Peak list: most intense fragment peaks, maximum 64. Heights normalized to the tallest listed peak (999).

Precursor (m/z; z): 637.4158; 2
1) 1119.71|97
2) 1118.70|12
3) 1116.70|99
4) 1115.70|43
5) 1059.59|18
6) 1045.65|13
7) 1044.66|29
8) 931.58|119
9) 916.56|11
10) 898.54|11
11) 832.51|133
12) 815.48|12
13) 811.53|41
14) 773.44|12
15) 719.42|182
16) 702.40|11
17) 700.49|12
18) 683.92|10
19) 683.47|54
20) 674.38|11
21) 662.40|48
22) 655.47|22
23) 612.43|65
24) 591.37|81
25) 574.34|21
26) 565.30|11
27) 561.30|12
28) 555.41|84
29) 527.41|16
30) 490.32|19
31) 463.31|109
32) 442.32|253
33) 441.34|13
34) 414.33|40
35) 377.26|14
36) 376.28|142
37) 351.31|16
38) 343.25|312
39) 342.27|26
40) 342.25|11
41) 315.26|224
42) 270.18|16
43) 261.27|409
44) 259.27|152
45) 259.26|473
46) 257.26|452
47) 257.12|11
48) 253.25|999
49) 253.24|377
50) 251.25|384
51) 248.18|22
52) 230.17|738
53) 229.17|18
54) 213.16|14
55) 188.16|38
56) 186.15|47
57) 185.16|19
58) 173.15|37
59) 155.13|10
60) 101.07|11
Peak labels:
| m/z | ion |
|---|---|
| 376.28 | y1 |
| 463.31 | y2 |
| 591.37 | y3 |
| 662.40 | y4 |
| 719.42 | y5 |
| 832.51 | y6 |
| 931.58 | y7 |
| 343.25 | b1 |
| 442.32 | b2 |
| 555.41 | b3 |
| 612.43 | b4 |
| 683.47 | b5 |
| 811.53 | b6 |
| 574.34 | y3-17 |
| 702.40 | y5-17 |
| 815.48 | y6-17 |
| 315.26 | a1 |
| 414.33 | a2 |
| 527.41 | a3 |
| 655.47 | a5 |
| 257.12 | int GAQ |
| 270.18 | int VIG |
| 101.07 | immonium Q |
| 230.17 | intact tag |
Best match: (tmt)-IVIGAQSK(tmt)
Confidence in the match: 99%
Alternative assignments: none in contention
Modifications: a TMT 6/10/11-plex tag on the N-terminus and a TMT 6/10/11-plex tag on K8; Formula: C52[13C]8H106N12[15N]2O15; Monoisotopic mass: 1272.8171 Da; Precursor error: -0.1 ppm; Backbone bonds with an ion: 7 of 7; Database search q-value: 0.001; Source protein: Poly [ADP-ribose] polymerase (MGAL_10B032600, A0A8B6CYA7); Protein positions: 1751-1758; Measured neutral mass: 1272.817 Da; Order not shown by the fragments: none

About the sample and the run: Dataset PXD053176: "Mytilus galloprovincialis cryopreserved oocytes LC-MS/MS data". Origin (species): Mytilus galloprovincialis. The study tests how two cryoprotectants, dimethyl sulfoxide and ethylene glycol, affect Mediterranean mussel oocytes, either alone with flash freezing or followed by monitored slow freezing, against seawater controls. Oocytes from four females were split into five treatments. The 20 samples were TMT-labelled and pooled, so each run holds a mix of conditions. Sample conditions: material: oocytes; multiplexed conditions: seawater control, DMSO 1.5 M, ethylene glycol 1.5 M, each cryoprotectant with flash freezing or monitored slow freezing; fraction: 7. Protease for the digest: trypsin. Instrument | LTQ Orbitrap Elite.